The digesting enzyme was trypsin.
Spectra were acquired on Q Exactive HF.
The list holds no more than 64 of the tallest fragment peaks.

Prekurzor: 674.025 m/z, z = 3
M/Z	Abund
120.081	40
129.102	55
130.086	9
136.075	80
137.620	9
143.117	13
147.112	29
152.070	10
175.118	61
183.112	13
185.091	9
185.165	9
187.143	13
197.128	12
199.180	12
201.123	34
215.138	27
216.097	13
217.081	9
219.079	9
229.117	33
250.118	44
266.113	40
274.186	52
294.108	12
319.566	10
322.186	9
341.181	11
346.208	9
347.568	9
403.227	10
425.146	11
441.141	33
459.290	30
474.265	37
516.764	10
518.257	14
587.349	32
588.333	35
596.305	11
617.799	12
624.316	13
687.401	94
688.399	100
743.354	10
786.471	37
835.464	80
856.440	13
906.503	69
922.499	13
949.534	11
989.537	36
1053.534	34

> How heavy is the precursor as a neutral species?
2019.053 Da, from (m/z − 1.00728) × 3.

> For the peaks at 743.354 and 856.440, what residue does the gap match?
A difference of 113.086 is observed; it matches leucine or isoleucine (L/I), residue mass 113.084.

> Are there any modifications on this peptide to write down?
No reportable modification.

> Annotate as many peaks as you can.
147.112: y1, 346.208: y3, 459.290: y4, 588.333: y5, 687.401: y6, 786.471: y7, 949.534: y8, 229.117: b2, 743.354: b6, 856.440: b7, 617.799: b10^2, 129.102: y1-18, 130.086: y1-17, 596.305: b5-18, 201.123: a2, 136.075: imm. Y

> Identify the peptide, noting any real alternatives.
1. EVKQEELTNYVVEIQAK [99%]

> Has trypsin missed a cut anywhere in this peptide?
1, C-terminal to K3.